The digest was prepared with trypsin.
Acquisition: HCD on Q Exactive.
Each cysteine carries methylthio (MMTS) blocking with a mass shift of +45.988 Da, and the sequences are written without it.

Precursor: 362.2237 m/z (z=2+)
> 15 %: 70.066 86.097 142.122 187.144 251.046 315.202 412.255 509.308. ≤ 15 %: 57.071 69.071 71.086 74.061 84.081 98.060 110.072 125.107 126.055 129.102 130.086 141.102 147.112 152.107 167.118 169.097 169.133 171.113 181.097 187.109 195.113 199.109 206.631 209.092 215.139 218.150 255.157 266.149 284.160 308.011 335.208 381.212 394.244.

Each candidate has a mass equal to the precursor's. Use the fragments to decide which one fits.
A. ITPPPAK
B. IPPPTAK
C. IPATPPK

Candidate A.

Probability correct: 98%
Assignments:
147.112: y1
218.150: y2
315.202: y3
412.255: y4
206.631: y4(2+)
509.308: y5
255.157: y5(2+)
215.139: b2
129.102: y1-18
130.086: y1-17
394.244: y4-18
187.144: a2
141.102: PA-28 internal
167.118: PP-28 internal
169.097: PA internal
171.113: TP-28 internal
181.097: TP-18 internal
195.113: PP internal
199.109: TP internal
266.149: PPA internal
70.066: immonium P
74.061: immonium T
84.081: immonium K-17
86.097: immonium L/I